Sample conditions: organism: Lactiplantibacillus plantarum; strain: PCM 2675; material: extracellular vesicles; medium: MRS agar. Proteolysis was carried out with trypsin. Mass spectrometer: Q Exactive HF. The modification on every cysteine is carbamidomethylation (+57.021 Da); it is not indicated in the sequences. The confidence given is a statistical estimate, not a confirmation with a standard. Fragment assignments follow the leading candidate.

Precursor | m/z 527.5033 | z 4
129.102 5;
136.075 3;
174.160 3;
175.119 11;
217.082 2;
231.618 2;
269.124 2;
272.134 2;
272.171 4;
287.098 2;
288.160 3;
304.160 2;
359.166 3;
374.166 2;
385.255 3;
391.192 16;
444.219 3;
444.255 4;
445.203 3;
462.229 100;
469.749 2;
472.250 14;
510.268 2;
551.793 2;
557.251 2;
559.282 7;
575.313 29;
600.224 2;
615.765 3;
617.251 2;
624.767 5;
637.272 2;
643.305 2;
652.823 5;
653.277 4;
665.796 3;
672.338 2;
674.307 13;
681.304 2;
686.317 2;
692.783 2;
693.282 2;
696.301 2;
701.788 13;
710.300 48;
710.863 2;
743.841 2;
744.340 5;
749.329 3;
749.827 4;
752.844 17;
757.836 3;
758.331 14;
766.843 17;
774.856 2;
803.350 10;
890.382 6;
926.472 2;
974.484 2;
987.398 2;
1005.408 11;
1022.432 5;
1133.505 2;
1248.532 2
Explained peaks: 175.12 (y1 +R), 304.16 (y2 +E), 391.19 (y3 +S), 462.23 (y4 +A), 231.62 (y4^2), 575.31 (y5 +I), 288.16 (y5^2), 974.48 (y9), 551.79 (y10^2 +K), 652.82 (y12^2 +SD), 774.86 (y14^2 +DE), 272.13 (b2 +RD), 359.17 (b3 +S), 472.25 (b4 +I), 559.28 (b5 +S), 674.31 (b6 +D), 803.35 (b7 +E), 890.38 (b8 +S), 1005.41 (b9 +D), 1133.51 (b10 +K), 1248.53 (b11 +D), 624.77 (b11^2), 653.28 (b12^2 +G), 710.30 (b13^2 +N), 766.84 (b14^2 +I), 374.17 (y3-NH3), 444.22 (y4-H2O), 445.20 (y4-NH3), 987.40 (b9-H2O), 615.77 (b11-H2O^2), 701.79 (b13-NH3^2), 757.84 (b14-H2O^2), 758.33 (b14-NH3^2), 444.26 (a4), 217.08 (int. ES), 287.10 (int. DGN)
Plausible peptides: {"RDSISDESDKDGNIIASER": "near certain"}
Modifications: none
Molecular formula: C83H139N27O37
Matched intensity: 81%
Backbone bonds with an ion: 17 of 18
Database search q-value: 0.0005
Observed mass: 2105.984 Da